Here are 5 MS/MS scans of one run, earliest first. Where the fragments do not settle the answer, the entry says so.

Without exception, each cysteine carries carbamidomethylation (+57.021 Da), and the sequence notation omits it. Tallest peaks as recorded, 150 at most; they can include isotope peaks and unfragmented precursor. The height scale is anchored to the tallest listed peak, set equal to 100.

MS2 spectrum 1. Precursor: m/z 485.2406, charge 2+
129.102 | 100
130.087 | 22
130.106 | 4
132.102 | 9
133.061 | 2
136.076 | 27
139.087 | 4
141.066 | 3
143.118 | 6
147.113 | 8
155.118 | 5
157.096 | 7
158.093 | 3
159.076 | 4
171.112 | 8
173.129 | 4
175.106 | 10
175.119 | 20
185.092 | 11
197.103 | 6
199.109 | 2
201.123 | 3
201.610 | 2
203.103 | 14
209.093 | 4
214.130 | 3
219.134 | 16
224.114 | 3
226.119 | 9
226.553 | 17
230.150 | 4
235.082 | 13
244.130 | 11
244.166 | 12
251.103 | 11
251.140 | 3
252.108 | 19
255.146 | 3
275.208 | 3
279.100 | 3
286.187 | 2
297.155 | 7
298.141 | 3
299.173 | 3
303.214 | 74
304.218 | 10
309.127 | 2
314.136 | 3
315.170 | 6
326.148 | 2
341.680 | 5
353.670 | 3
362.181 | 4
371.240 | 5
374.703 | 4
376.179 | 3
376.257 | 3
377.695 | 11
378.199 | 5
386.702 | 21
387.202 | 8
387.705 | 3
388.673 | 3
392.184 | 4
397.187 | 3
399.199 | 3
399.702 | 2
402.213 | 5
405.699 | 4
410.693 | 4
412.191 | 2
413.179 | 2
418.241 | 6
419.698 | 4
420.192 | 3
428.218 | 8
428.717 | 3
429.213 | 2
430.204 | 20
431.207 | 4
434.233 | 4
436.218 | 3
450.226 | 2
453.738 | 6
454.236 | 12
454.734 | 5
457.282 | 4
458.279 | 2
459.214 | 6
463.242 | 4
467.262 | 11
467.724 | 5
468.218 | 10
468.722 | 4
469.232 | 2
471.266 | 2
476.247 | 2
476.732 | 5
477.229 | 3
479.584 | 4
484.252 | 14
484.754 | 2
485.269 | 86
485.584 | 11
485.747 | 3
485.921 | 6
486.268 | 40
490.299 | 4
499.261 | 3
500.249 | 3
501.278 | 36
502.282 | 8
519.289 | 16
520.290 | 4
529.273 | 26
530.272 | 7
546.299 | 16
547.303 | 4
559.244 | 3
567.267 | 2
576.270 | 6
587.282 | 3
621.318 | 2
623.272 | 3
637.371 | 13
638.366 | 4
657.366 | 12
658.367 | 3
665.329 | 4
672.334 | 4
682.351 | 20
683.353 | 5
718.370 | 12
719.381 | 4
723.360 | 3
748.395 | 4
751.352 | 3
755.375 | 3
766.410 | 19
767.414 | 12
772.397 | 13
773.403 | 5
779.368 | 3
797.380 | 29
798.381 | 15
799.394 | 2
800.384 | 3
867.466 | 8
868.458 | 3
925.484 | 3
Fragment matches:
252.108 → b(2)
219.134 → y(2)
235.082 → b(2)-NH3
718.370 → y(8)
132.102 → y(1)
428.218 → y(9) 2+
476.732 → p-NH3 2+
419.698 → b(9) 2+
410.693 → b(9)-H2O 2+
751.352 → b(8)
420.192 → b(4)-NH3
201.123 → y(2)-H2O
428.717 → y(9) 2+ isotope
224.114 → a(2)
376.179 → b(8) 2+
309.127 → b(3)
Top hit: NHGKEGGASL (confidence 0.35) / anything else (confidence 0.65)

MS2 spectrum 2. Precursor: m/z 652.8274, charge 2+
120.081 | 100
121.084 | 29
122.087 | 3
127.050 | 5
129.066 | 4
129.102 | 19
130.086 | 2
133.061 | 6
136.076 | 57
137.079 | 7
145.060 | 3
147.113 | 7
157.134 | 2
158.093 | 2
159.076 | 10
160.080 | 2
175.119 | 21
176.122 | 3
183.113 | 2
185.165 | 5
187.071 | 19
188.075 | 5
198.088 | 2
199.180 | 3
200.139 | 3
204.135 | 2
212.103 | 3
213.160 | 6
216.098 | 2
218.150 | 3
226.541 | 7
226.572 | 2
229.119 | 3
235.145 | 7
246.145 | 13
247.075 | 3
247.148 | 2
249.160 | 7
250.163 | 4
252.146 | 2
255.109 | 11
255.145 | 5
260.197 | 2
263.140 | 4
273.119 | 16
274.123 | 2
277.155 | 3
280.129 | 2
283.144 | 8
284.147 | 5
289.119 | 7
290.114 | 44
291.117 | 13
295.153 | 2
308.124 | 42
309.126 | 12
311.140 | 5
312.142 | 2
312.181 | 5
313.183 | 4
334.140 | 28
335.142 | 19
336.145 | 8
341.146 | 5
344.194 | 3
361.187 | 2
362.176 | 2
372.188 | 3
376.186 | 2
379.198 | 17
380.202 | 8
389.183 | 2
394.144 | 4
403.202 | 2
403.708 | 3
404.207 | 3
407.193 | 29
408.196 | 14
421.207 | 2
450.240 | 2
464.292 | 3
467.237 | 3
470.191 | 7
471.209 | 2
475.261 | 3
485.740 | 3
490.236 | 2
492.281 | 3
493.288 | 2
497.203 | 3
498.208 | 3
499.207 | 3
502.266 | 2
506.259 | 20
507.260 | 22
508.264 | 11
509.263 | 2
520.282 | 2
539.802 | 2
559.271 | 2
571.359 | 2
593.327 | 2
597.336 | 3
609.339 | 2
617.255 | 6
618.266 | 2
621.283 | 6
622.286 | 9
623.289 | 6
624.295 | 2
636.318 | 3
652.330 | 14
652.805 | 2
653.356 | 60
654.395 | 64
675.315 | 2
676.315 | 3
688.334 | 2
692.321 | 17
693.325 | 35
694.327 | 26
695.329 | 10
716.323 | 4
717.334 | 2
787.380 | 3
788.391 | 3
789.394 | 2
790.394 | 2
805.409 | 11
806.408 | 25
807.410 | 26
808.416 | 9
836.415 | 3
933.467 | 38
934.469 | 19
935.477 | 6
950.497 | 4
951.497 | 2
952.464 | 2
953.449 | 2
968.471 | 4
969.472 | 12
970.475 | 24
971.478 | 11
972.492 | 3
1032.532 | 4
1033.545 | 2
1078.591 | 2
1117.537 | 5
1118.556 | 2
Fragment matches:
120.081 → immonium F
933.467 → y(8)
129.102 → y(1)-H2O
934.469 → y(8) isotope
273.119 → b(3)
255.109 → b(3)-H2O
470.191 → PNEE internal
147.113 → y(1)
617.255 → PNEEF internal
935.477 → y(8) 2nd isotope
127.050 → b(2)-H2O
341.146 → PNE internal
1032.532 → y(9)
716.323 → PNEEFV internal
145.060 → b(2)
467.237 → y(8) 2+
836.415 → y(7)
200.139 → y(2)-H2O
372.188 → b(4)
344.194 → a(4)
218.150 → y(2)
274.123 → b(3) isotope
376.186 → EFV internal
593.327 → y(5)
130.086 → y(1)-NH3
Top hit: GSQVPNEEFVAK (confidence 0.90)
Modifications: none; Calculated monoisotopic mass: 1303.6408 Da; Precursor error: -0.4 ppm; Intensity explained: 20%; Cleavages seen: 7 of 11; Stretches of unproven order: G1-S2, N6-E7, E8-V10

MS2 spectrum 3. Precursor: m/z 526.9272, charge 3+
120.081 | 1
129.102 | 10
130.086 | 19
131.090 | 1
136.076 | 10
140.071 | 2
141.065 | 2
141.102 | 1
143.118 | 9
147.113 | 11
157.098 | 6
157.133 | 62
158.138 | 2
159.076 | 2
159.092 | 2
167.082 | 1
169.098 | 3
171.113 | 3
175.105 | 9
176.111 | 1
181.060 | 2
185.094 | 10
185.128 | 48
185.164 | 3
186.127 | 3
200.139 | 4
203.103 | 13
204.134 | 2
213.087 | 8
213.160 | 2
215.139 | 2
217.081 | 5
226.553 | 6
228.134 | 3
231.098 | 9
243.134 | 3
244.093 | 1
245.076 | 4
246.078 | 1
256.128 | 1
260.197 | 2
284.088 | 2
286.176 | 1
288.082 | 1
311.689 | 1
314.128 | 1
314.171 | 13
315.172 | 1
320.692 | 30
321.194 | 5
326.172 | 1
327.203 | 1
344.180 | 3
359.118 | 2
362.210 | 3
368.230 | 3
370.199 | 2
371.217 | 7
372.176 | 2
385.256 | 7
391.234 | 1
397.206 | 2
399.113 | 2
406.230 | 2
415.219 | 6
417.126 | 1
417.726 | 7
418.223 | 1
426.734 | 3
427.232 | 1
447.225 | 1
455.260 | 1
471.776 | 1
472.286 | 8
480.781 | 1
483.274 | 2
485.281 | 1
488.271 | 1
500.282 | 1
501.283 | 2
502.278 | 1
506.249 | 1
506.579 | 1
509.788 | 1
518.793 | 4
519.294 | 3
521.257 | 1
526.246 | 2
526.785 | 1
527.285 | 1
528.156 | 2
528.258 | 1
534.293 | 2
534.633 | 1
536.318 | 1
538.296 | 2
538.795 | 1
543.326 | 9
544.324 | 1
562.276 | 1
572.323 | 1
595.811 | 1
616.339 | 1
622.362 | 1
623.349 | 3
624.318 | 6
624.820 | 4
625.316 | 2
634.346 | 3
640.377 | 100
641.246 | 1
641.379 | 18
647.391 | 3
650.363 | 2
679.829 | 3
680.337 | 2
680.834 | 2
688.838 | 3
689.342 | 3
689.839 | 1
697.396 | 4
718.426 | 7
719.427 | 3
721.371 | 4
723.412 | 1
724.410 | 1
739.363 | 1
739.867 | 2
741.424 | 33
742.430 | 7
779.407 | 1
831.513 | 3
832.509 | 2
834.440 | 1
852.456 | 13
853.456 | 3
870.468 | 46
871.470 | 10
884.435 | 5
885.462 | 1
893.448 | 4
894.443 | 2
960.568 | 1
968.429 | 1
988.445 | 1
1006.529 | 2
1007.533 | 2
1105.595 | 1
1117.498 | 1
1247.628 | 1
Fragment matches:
130.086 → y(1)-NH3
203.103 → b(2)
147.113 → y(1)
129.102 → y(1)-H2O
185.094 → b(2)-H2O
175.105 → a(2)
718.426 → y(6)
624.318 → y(11) 2+
624.820 → y(11) 2+ isotope
688.838 → y(12) 2+
679.829 → y(12)-H2O 2+
647.391 → y(5)
689.342 → y(12) 2+ isotope
831.513 → y(7)
719.427 → y(6) isotope
625.316 → y(11) 2+ 2nd isotope
832.509 → y(7) isotope
538.296 → y(9) 2+
260.197 → y(2)
739.867 → y(13) 2+ isotope
501.283 → y(4)-H2O
471.776 → y(8)-H2O 2+
391.234 → y(3)
480.781 → y(8) 2+
538.795 → y(9) 2+ isotope
521.257 → p-NH3 3+
1247.628 → y(11)
739.363 → y(13) 2+
689.839 → y(12) 2+ 2nd isotope
595.811 → y(10) 2+
131.090 → y(1)-NH3 isotope
Top hit: TTEGDDELAKQMIK (confidence 0.90)
Modifications: none; Calculated monoisotopic mass: 1577.7607 Da; Precursor error: -0.6 ppm; Intensity explained: 17%; Cleavages seen: 12 of 13; Stretches of unproven order: K10-Q11

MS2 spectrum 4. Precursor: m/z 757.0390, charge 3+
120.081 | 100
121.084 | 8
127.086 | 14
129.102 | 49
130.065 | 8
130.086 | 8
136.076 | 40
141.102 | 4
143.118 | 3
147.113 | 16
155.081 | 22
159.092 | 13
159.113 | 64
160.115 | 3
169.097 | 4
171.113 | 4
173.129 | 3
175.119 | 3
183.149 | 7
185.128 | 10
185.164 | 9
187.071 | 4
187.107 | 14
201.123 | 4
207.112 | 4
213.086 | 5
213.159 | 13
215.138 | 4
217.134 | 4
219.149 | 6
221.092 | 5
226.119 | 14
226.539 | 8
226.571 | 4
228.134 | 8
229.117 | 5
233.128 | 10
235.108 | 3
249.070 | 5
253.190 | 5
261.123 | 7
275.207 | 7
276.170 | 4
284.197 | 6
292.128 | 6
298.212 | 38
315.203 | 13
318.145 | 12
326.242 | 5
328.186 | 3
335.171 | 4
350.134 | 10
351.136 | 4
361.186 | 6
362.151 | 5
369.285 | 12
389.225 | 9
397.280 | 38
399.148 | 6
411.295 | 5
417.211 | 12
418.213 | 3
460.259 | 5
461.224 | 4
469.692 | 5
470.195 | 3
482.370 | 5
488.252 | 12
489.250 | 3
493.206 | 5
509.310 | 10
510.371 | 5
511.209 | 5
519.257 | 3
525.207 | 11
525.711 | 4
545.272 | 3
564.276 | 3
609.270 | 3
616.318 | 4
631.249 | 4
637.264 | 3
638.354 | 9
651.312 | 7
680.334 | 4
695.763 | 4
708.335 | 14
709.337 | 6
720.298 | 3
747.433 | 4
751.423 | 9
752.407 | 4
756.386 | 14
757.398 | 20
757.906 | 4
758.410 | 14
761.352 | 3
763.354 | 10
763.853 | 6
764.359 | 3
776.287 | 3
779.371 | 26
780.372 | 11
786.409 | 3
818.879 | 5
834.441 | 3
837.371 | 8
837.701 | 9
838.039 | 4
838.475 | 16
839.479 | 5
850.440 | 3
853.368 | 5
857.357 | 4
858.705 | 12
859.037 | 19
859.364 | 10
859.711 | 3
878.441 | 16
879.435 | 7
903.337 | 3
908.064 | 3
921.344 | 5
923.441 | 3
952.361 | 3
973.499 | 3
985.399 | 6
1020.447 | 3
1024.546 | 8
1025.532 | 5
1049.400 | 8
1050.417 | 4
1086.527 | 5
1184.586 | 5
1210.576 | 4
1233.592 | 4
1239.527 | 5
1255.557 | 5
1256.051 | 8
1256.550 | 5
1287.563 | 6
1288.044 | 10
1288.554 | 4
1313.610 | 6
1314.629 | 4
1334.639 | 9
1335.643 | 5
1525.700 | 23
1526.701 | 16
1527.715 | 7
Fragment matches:
120.081 → immonium F
129.102 → y(1)-H2O
136.076 → immonium Y
155.081 → b(2)
147.113 → y(1)
226.119 → b(3)
127.086 → a(2)
159.092 → immonium W
315.203 → y(3)
1334.639 → y(11)
130.086 → y(1)-NH3
121.084 → immonium F isotope
292.128 → AYG internal
1335.643 → y(11) isotope
1086.527 → y(9)
1233.592 → y(10)
201.123 → y(2)-NH3
786.409 → y(7)
Top hit: GPAYGTQFITFNWNNKDPAK (confidence 0.80) / anything else (confidence 0.20)

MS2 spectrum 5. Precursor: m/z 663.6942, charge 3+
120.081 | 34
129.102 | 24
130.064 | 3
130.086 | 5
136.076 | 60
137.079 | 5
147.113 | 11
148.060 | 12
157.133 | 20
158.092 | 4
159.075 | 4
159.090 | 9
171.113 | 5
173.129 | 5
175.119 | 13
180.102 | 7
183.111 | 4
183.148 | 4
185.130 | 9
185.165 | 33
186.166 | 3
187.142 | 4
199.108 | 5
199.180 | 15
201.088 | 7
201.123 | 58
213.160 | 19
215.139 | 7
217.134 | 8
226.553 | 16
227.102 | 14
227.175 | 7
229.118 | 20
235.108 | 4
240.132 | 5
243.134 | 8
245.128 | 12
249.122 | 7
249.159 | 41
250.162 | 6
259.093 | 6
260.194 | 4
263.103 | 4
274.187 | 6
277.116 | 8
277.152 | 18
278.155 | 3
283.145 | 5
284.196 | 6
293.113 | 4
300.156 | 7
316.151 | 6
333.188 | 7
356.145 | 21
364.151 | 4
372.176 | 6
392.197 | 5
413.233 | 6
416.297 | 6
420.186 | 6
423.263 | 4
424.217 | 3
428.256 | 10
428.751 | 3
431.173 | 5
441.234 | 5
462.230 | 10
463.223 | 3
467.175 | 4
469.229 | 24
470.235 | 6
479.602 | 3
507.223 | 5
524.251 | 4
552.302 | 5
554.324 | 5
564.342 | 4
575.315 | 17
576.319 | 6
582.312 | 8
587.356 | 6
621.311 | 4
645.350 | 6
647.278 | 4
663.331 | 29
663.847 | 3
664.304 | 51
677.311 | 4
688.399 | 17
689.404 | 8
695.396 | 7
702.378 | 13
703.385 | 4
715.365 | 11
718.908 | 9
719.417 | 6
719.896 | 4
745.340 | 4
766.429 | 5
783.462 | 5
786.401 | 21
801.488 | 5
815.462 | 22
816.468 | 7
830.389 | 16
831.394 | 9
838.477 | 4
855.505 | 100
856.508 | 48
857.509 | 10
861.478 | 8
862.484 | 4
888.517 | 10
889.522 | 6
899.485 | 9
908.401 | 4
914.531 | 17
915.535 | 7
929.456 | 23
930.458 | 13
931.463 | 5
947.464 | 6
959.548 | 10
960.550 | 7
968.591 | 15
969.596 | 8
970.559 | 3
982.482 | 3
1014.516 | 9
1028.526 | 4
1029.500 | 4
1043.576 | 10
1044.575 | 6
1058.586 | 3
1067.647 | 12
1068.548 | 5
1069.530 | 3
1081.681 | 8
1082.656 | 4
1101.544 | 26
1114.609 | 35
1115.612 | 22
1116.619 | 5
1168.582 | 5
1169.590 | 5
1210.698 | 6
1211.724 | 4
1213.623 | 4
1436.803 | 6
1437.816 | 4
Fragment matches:
855.505 → y(7)
136.076 → immonium Y
856.508 → y(7) isotope
249.159 → a(2)
120.081 → immonium F
469.229 → PEEL internal
356.145 → EPE internal
277.152 → b(2)
968.591 → y(8)
175.119 → y(1)
857.509 → y(7) 2nd isotope
428.256 → y(7) 2+
718.908 → y(12) 2+
1081.681 → y(9)
969.596 → y(8) isotope
582.312 → PEELI internal
250.162 → a(2) isotope
1436.803 → y(12)
372.176 → EEL internal
416.297 → y(3)
470.235 → PEEL internal isotope
1210.698 → y(10)
137.079 → immonium Y isotope
908.401 → b(7)
838.477 → y(7)-NH3
158.092 → y(1)-NH3
1437.816 → y(12) isotope
1213.623 → b(10)-H2O
424.217 → b(3)
278.155 → b(2) isotope
Top hit: LYFEPEELIPLNDKLR (confidence 0.99)
Modifications: none; Calculated monoisotopic mass: 1988.0619 Da; Precursor error: -0.6 ppm; Intensity explained: 31%; Cleavages seen: 9 of 15; Stretches of unproven order: L1-Y2, P5-E6, P10-D13, K14-L15

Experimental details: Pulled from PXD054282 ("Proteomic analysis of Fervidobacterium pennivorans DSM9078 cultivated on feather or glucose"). Species sampled: Fervidobacterium pennivorans DSM 9078. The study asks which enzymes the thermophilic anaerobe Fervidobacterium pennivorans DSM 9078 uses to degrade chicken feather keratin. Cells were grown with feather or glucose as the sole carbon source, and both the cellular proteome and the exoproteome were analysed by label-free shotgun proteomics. Sample conditions: strain: DSM 9078; genome: CP003260. Proteolysis was carried out with trypsin. MS used: Orbitrap Exploris 480.